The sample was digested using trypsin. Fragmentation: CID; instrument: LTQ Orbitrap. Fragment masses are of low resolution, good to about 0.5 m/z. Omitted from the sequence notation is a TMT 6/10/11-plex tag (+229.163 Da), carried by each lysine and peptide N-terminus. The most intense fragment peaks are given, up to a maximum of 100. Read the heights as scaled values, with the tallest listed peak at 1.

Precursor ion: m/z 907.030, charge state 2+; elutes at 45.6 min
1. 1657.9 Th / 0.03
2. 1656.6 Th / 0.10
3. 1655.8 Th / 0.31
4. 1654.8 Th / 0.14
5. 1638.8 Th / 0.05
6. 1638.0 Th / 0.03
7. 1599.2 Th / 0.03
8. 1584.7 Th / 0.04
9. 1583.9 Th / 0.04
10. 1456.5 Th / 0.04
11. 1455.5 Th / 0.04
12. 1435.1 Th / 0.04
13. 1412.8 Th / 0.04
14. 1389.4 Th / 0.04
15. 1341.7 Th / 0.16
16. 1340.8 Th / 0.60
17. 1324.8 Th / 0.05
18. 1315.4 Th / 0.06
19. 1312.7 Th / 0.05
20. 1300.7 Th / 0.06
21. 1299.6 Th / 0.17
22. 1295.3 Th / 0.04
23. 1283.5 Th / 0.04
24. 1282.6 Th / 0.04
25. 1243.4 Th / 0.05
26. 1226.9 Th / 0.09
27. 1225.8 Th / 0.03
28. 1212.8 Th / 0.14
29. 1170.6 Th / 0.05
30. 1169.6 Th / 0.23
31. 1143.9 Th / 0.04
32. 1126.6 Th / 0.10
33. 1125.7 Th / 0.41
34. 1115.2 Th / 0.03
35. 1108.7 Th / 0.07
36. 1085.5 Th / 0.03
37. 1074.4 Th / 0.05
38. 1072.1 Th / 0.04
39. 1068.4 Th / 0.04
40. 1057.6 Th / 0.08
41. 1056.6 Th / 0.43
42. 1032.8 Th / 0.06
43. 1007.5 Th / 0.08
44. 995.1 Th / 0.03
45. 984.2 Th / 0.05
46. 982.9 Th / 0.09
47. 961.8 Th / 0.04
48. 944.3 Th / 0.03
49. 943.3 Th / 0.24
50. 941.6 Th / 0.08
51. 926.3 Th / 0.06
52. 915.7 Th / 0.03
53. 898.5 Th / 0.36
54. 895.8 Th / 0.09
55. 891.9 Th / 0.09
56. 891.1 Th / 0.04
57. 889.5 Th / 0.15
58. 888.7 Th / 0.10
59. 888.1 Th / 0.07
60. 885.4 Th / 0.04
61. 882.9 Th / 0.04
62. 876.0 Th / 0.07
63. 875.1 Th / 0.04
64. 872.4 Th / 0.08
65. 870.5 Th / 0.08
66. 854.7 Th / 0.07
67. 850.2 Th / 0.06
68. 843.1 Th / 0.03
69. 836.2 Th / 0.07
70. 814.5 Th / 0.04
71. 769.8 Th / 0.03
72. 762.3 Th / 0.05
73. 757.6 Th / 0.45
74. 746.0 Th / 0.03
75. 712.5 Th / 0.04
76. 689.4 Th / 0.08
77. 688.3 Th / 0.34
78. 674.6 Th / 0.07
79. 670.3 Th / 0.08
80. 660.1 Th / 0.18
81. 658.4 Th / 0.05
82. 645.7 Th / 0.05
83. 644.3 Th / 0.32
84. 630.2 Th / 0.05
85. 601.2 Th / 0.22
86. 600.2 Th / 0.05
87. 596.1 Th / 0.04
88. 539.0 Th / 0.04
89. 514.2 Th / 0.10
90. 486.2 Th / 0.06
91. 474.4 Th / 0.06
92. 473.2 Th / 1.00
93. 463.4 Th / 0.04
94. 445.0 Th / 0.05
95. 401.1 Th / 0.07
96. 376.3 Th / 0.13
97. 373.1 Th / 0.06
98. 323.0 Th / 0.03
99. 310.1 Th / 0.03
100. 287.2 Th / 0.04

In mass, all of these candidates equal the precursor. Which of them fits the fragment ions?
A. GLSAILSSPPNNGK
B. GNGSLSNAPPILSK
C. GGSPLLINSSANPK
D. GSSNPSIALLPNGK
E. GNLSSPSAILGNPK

Choice E, GNLSSPSAILGNPK. Series b and y, matched ions: 2 for A, 8 for B, 7 for C, 10 for D and 21 for E.

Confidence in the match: high
Matched peaks:
y2: 473.2
b12: 1340.8
y5: 757.6
b9: 1056.6
y9: 1125.7
b5: 688.3
y4: 644.3
b8: 943.3
b10: 1169.6
b4: 601.2
y11: 1299.6
b12 13C: 1341.7
y10: 1212.8
y1: 376.3
y9 13C: 1126.6
b3: 514.2
y7: 941.6
b7: 872.4
b9 13C: 1057.6
b5-H2O: 670.3
y6: 870.5
b5 13C: 689.4
b2: 401.1
y9-NH3: 1108.7
a2: 373.1
a3: 486.2
b8-NH3: 926.3
y11 13C: 1300.7
a12: 1312.7
b10 13C: 1170.6
y11-NH3: 1282.6
y12: 1412.8
b1: 287.2
y11-NH3 13C: 1283.5
b8 13C: 944.3